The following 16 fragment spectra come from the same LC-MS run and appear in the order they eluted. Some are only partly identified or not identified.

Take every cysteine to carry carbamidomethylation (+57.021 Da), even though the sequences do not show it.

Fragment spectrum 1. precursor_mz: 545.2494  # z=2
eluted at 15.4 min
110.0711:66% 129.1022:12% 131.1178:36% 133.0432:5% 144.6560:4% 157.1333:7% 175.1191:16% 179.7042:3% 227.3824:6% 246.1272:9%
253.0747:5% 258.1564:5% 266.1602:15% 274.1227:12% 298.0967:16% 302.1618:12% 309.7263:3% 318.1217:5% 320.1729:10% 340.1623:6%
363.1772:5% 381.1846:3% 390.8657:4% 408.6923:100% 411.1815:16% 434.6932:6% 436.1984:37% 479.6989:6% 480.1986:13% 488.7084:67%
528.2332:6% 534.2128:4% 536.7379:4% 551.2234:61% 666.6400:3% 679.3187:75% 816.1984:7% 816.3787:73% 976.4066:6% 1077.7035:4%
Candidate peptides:
#1 LCHKDTCR - 0.99
Peaks accounted for:
- 110.0711: imm H
- 133.0432: imm C(cam)
- 175.1191: y(1)
- 246.1272: a(2)
- 266.1602: internal-HK
- 274.1227: b(2)
- 298.0967: internal-CH
- 318.1217: y(2)-NH3
- 340.1623: y(5)(2+)
- 408.6923: y(6)(2+)
- 411.1815: b(3)
- 436.1984: y(3)
- 479.6989: y(7)-H2O(2+)
- 480.1986: y(7)-NH3(2+)
- 488.7084: y(7)(2+)
- 536.7379: p-NH3(2+)
- 551.2234: y(4)
- 679.3187: y(5)
- 816.3787: y(6)
- 976.4066: y(7)

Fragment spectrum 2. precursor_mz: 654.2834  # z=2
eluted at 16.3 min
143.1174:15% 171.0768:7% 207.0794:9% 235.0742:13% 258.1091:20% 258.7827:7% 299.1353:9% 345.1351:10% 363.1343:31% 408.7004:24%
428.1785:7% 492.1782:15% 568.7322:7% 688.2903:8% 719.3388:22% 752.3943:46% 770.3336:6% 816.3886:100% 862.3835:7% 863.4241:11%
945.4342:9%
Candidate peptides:
#1 M[Oxidation]SQEPPQEM[Oxidation]AK - 0.90
Peaks accounted for:
- 171.0768: b(2)-CH4SO
- 207.0794: a(2)
- 235.0742: b(2)
- 258.1091: internal-QE
- 299.1353: b(3)-CH4SO
- 363.1343: b(3)
- 408.7004: y(7)(2+)
- 428.1785: b(4)-CH4SO
- 492.1782: b(4)
- 719.3388: y(6)
- 752.3943: y(7)-CH4SO
- 816.3886: y(7)
- 945.4342: y(8)

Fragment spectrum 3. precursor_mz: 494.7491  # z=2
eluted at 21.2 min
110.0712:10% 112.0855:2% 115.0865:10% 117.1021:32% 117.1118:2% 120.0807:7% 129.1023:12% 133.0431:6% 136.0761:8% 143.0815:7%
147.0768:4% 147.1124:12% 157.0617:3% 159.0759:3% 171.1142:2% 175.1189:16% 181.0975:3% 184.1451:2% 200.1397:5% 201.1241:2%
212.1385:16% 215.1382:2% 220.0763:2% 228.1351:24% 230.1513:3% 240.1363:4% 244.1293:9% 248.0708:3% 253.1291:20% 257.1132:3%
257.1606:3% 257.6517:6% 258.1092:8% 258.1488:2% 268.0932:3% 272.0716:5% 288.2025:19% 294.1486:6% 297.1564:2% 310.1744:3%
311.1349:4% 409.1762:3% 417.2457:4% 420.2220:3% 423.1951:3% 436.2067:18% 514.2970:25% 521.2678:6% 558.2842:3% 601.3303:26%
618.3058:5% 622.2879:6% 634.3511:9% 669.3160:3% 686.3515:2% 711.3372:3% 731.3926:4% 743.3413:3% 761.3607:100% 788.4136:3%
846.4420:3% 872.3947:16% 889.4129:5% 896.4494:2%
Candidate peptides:
#1 VQCSPELR - 0.99
Peaks accounted for:
- 112.0855: imm R-NH3
- 133.0431: imm C(cam)
- 175.1189: y(1)
- 200.1397: a(2)
- 220.0763: internal-CS-CO
- 228.1351: b(2)
- 248.0708: internal-CS
- 257.6517: y(4)(2+)
- 288.2025: y(2)
- 417.2457: y(3)
- 436.2067: y(7)-H2O(2+)
- 514.2970: y(4)
- 601.3303: y(5)
- 761.3607: y(6)
- 872.3947: y(7)-NH3
- 889.4129: y(7)

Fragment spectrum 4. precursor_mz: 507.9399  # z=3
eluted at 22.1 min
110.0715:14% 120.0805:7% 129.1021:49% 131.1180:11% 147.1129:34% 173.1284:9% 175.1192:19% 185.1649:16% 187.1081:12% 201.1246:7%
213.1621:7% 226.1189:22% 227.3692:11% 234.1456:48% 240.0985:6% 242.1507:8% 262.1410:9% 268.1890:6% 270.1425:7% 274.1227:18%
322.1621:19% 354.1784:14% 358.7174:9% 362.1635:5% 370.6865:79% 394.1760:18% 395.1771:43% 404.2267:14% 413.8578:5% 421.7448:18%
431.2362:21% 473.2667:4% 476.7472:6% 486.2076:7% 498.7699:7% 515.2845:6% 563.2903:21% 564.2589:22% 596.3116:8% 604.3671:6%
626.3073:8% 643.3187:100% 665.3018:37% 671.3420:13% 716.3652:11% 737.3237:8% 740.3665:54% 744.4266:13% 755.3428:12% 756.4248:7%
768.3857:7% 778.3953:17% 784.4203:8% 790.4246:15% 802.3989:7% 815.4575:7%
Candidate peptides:
#1 KAKSETVLTCATGR - 0.90
Peaks accounted for:
- 175.1192: y(1)
- 274.1227: y(5)-NH3(2+)
- 404.2267: y(4)
- 564.2589: y(5)
- 665.3018: y(6)
- 744.4266: b(7)
- 778.3953: y(7)

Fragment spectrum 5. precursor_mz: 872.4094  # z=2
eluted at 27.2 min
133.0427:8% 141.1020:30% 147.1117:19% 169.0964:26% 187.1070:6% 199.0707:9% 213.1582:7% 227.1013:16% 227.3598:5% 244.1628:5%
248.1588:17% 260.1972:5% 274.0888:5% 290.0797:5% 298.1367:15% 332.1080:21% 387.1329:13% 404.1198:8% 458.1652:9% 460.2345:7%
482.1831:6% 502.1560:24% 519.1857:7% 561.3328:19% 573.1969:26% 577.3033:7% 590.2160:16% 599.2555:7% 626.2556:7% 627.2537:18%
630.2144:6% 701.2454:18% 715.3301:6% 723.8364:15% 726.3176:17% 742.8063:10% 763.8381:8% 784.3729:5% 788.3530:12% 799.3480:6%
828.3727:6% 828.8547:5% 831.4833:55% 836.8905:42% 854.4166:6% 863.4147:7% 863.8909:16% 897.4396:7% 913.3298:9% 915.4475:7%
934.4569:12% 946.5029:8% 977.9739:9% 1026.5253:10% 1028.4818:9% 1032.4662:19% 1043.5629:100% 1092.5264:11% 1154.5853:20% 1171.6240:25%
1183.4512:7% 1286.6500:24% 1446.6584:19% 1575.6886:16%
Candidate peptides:
#1 APECDQPDNRPGFIK - 0.99
Peaks accounted for:
- 133.0427: imm C(cam)
- 141.1020: a(2)
- 147.1117: y(1)
- 169.0964: b(2)
- 227.1013: internal-PE
- 260.1972: y(2)
- 290.0797: internal-EC
- 298.1367: b(3)
- 387.1329: internal-PEC
- 404.1198: internal-CDQ
- 458.1652: b(4)
- 502.1560: internal-PECD
- 561.3328: y(5)
- 573.1969: b(5)
- 577.3033: y(10)-H2O(2+)
- 630.2144: internal-PECDQ
- 701.2454: b(6)
- 715.3301: y(12)-NH3(2+)
- 723.8364: y(12)(2+)
- 742.8063: b(13)(2+)
- 788.3530: y(13)(2+)
- 799.3480: b(14)(2+)
- 828.3727: y(14)-NH3(2+)
- 831.4833: y(7)
- 836.8905: y(14)(2+)
- 863.4147: p-H2O(2+)
- 863.8909: p-NH3(2+)
- 913.3298: b(8)
- 946.5029: y(8)
- 1026.5253: y(9)-NH3
- 1043.5629: y(9)
- 1154.5853: y(10)-NH3
- 1171.6240: y(10)
- 1183.4512: b(10)
- 1286.6500: y(11)
- 1446.6584: y(12)
- 1575.6886: y(13)

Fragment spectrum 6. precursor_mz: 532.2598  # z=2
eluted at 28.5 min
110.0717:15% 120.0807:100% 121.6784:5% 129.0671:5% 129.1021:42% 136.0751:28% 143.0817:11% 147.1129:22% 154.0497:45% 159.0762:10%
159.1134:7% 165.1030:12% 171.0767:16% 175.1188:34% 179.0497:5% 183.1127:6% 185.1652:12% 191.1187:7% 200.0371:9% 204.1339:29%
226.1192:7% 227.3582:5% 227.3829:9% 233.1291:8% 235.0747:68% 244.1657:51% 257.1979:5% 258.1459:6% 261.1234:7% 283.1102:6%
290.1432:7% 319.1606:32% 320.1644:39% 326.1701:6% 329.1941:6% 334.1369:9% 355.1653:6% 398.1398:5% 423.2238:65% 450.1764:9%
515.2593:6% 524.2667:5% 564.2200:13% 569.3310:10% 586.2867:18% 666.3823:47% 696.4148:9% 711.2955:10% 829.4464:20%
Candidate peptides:
#1 SM[Oxidation]YPPLDPK - 0.99
Peaks accounted for:
- 129.1021: y(1)-H2O
- 136.0751: imm Y
- 147.1129: y(1)
- 171.0767: b(2)-CH4SO
- 235.0747: b(2)
- 244.1657: y(2)
- 326.1701: internal-PLD
- 398.1398: b(3)
- 423.2238: internal-PPLD
- 569.3310: y(5)
- 666.3823: y(6)
- 829.4464: y(7)

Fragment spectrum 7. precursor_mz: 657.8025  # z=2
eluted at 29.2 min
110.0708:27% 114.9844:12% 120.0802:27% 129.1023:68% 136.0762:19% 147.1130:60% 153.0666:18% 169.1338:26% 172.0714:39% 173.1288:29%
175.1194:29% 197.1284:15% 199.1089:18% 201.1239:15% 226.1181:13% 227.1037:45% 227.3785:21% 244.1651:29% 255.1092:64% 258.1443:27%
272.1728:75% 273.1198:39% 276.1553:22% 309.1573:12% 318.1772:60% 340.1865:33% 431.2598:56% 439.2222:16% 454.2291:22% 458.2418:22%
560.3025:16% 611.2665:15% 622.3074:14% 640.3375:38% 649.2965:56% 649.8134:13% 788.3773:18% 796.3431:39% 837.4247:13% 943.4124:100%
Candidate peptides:
#1 GNTVFANGDYEK - 0.99
Peaks accounted for:
- 120.0802: imm F
- 129.1023: y(1)-H2O
- 136.0762: imm Y
- 147.1130: y(1)
- 172.0714: b(2)
- 173.1288: internal-TV-CO
- 201.1239: internal-TV
- 255.1092: b(3)-H2O
- 258.1443: y(2)-H2O
- 273.1198: b(3)
- 276.1553: y(2)
- 439.2222: y(3)
- 611.2665: y(5)
- 649.2965: p-NH3(2+)
- 796.3431: y(7)
- 943.4124: y(8)

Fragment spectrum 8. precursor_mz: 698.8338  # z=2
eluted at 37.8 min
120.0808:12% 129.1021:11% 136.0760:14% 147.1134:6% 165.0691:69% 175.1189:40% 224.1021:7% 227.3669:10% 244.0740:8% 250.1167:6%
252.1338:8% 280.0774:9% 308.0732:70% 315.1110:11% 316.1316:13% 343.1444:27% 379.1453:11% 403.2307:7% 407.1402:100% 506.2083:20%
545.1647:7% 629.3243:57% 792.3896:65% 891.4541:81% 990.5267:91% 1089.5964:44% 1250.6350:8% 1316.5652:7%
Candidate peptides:
#1 M[Oxidation]CVVVYPEVER - 0.99
Peaks accounted for:
- 136.0760: imm Y
- 175.1189: y(1)
- 244.0740: b(2)-CH4SO
- 280.0774: a(2)
- 308.0732: b(2)
- 343.1444: b(3)-CH4SO
- 379.1453: a(3)
- 403.2307: y(3)
- 407.1402: b(3)
- 506.2083: b(4)
- 629.3243: y(5)
- 792.3896: y(6)
- 891.4541: y(7)
- 990.5267: y(8)
- 1089.5964: y(9)

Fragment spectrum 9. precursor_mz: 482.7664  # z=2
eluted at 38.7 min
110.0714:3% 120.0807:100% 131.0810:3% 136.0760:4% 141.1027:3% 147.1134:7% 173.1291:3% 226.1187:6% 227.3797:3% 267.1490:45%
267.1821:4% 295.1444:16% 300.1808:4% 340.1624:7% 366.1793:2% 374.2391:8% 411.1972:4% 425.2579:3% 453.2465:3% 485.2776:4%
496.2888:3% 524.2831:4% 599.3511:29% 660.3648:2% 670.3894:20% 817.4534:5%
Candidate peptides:
#1 FFPPKSNK - 0.90
Peaks accounted for:
- 120.0807: imm F
- 147.1134: y(1)
- 267.1490: a(2)
- 295.1444: b(2)
- 524.2831: internal-PPKSN
- 670.3894: y(6)
- 817.4534: y(7)

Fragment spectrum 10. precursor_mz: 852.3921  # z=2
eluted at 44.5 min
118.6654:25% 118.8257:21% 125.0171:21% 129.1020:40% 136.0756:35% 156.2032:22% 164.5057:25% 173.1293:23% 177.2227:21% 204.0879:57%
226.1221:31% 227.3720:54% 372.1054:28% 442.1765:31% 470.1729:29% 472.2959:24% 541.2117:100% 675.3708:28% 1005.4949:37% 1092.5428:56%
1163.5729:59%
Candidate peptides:
#1 [Gln->pyro-Glu]-QPM[Oxidation]NAASGAAMSLAGAEK - 0.90
Peaks accounted for:
- 129.1020: y(1)-H2O
- 442.1765: a(4)
- 470.1729: b(4)
- 541.2117: b(5)
- 675.3708: y(7)
- 1092.5428: y(12)
- 1163.5729: y(13)

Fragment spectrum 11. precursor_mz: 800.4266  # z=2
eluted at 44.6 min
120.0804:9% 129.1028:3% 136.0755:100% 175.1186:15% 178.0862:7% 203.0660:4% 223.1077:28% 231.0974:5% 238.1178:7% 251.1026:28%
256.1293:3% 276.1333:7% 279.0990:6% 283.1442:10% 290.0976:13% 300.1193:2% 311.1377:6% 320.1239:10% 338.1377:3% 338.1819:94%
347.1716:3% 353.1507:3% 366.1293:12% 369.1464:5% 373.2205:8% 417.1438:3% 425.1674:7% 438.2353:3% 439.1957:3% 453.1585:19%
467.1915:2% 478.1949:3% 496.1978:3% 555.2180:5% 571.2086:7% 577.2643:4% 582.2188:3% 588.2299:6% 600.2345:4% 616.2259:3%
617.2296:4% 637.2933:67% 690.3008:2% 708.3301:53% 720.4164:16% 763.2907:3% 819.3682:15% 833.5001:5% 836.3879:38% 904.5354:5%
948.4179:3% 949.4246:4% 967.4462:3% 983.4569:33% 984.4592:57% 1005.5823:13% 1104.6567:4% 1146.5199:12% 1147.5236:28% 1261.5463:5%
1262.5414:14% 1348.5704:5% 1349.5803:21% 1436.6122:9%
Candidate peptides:
#1 [Gln->pyro-Glu]-QEPGTVTALPLHPTR - 0.90
Peaks accounted for:
- 175.1186: y(1)
- 320.1239: b(3)-H2O
- 338.1377: b(3)
- 373.2205: y(3)
- 478.1949: b(5)-H2O
- 496.1978: b(5)
- 577.2643: b(6)-H2O
- 720.4164: y(6)
- 833.5001: y(7)
- 904.5354: y(8)
- 1005.5823: y(9)
- 1104.6567: y(10)
Likely co-fragmented peptide: YSSDYFQAPSDYR/2 at m/z 799.84, with b(2) 251.1026, y(2) 338.1819, b(4) 453.1585, b(5) 616.2259, y(5) 637.2933, y(6) 708.3301, b(6) 763.2907, y(7) 836.3879, y(8) 983.4569, y(9) 1146.5199, y(10) 1261.5463

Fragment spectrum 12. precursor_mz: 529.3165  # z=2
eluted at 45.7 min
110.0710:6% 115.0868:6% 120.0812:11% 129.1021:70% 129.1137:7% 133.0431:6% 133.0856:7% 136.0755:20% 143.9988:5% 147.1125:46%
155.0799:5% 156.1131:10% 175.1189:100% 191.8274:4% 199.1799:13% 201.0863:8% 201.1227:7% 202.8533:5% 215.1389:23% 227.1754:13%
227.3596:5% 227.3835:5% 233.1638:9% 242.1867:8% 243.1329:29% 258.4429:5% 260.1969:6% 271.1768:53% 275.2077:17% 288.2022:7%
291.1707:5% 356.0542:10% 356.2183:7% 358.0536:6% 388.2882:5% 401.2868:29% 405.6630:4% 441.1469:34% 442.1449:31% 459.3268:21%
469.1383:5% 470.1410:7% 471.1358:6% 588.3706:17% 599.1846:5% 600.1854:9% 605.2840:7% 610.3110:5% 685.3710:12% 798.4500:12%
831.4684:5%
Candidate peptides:
#1 LLDQEAKLK - 0.99
Peaks accounted for:
- 129.1021: y(1)-H2O
- 147.1125: y(1)
- 199.1799: a(2)
- 227.1754: b(2)
- 242.1867: y(2)-H2O
- 260.1969: y(2)
- 388.2882: y(3)
- 459.3268: y(4)
- 588.3706: y(5)
- 831.4684: y(7)

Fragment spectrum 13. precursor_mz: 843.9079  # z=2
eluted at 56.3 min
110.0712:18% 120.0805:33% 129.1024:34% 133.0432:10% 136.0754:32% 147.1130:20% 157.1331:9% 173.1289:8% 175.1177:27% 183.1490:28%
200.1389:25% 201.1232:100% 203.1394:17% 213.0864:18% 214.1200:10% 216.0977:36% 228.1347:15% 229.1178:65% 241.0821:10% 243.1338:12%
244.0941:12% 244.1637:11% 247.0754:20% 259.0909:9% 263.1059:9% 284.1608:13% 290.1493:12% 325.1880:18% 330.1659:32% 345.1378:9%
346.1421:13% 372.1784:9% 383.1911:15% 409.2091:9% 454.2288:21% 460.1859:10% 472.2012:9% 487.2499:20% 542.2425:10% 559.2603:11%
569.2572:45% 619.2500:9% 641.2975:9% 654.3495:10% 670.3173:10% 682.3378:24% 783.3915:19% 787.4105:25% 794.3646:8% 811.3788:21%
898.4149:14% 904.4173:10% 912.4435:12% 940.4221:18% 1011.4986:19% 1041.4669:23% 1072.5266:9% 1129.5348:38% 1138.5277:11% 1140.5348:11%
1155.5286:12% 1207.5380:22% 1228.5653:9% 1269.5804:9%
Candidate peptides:
#1 DITPINEDIEETNIA - 0.99
Peaks accounted for:
- 201.1232: a(2)
- 203.1394: y(2)
- 229.1178: b(2)
- 325.1880: internal-PIN
- 330.1659: b(3)
- 345.1378: internal-ETN
- 372.1784: internal-IEE
- 409.2091: b(4)-H2O
- 454.2288: internal-PINE
- 472.2012: internal-INED
- 569.2572: internal-PINED
- 654.3495: b(6)
- 682.3378: internal-PINEDI
- 783.3915: b(7)
- 898.4149: b(8)
- 904.4173: y(8)
- 1011.4986: b(9)
- 1140.5348: b(10)
- 1269.5804: b(11)

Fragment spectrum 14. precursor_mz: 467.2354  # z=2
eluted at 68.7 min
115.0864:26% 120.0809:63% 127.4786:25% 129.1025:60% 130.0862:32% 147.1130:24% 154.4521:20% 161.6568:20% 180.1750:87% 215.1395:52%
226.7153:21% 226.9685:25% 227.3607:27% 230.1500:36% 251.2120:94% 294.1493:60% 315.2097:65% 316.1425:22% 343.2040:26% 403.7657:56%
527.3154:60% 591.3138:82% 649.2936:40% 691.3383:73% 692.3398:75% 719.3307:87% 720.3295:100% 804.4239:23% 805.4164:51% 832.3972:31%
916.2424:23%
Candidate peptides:
#1 TIQQDSNK - 0.80
#2 something unlisted - 0.20
Peaks accounted for:
- 129.1025: y(1)-H2O
- 130.0862: y(1)-NH3
- 147.1130: y(1)
- 215.1395: b(2)
- 343.2040: b(3)
- 719.3307: y(6)

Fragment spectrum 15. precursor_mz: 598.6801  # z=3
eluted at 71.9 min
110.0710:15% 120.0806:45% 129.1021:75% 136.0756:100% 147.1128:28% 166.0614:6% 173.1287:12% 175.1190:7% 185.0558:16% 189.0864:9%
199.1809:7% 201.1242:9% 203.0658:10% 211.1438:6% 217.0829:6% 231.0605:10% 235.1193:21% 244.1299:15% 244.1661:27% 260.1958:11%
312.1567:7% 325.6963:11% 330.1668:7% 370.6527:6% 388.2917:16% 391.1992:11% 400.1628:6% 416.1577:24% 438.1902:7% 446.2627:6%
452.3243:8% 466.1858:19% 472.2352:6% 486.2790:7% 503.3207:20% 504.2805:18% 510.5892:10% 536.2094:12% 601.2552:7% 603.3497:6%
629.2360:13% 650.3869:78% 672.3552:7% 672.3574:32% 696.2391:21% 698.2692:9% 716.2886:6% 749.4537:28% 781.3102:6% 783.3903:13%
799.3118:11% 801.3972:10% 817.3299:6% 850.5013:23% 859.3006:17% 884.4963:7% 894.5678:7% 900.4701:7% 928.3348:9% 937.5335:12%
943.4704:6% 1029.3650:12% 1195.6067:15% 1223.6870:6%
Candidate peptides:
#1 DTIIKPLLVEPEGLEK - 0.99
Peaks accounted for:
- 129.1021: y(1)-H2O
- 147.1128: y(1)
- 189.0864: a(2)
- 217.0829: b(2)
- 312.1567: b(3)-H2O
- 325.6963: b(6)-H2O(2+)
- 330.1668: b(3)
- 446.2627: y(4)
- 452.3243: internal-IIKP
- 603.3497: y(11)-H2O(2+)
- 650.3869: b(6)-H2O
- 672.3552: y(6)
- 783.3903: y(7)-H2O
- 801.3972: y(7)
- 894.5678: b(8)
- 900.4701: y(8)
- 1223.6870: y(11)
Likely co-fragmented peptide: DDPHACYSTVFDKLK/3 at m/z 599.28, with b(2) 231.0605, y(2) 260.1958, y(3) 388.2917, y(4) 503.3207, b(5) 536.2094, b(6) 696.2391, y(6) 749.4537, y(7) 850.5013, b(7) 859.3006, y(8) 937.5335

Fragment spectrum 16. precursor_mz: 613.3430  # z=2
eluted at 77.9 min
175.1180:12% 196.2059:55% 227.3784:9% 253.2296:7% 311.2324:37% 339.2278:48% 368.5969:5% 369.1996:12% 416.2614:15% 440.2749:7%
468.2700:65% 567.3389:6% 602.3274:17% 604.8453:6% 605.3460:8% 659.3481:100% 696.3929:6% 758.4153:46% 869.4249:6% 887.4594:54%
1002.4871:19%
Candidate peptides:
#1 [Gln->pyro-Glu]-QSAILYVHRR - 0.80
#2 something unlisted - 0.20
Peaks accounted for:
- 175.1180: y(1)
- 468.2700: y(3)
- 567.3389: y(4)
- 659.3481: b(6)
- 758.4153: b(7)

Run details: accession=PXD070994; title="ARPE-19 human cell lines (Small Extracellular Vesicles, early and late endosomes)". This sample is of Homo sapiens origin. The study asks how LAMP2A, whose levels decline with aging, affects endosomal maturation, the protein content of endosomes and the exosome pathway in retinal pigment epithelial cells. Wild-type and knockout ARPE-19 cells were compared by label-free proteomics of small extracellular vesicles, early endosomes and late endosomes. Experimental condition: strain: ARPE-19; material: small extracellular vesicles. The peptides result from digestion with trypsin. The peptides were measured on Q Exactive HF.